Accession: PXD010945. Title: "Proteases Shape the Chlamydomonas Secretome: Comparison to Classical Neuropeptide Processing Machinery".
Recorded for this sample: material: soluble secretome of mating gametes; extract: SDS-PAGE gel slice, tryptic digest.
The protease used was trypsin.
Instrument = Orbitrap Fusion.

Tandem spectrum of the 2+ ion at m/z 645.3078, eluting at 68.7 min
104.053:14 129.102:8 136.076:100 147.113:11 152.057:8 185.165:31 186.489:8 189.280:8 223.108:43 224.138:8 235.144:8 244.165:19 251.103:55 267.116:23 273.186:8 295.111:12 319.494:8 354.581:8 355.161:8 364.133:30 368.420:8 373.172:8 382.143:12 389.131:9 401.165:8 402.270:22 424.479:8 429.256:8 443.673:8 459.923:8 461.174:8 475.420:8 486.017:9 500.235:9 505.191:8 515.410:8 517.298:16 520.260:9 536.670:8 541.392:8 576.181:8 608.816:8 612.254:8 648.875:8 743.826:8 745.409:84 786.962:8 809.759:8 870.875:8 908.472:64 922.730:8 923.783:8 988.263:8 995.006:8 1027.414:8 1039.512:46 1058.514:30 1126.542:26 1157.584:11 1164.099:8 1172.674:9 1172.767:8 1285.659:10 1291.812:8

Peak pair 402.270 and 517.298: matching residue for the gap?
The gap equals 115.028 and corresponds to aspartate (D), which has a residue mass of 115.027.

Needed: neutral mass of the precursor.
Take the m/z, subtract 1.00728, multiply what remains by 2, and you get 1288.601 Da.

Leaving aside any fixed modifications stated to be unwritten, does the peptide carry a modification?
The answer is no.

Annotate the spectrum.
147.113,y1
402.270,y4
517.298,y5
745.409,y7
908.472,y8
1039.512,y9
520.260,y9^2
1126.542,y10
251.103,b2
382.143,b3
129.102,y1-H2O
364.133,b3-H2O
223.108,a2
267.116,int MY-CO
295.111,int MY
401.165,int VEDG
104.053,imm. M
136.076,imm. Y

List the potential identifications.
  YSMYVEDGVVK - 0.99

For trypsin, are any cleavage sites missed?
None present.

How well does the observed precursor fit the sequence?
Using the theoretical m/z of 645.3077, one obtains an error of +0.1 ppm.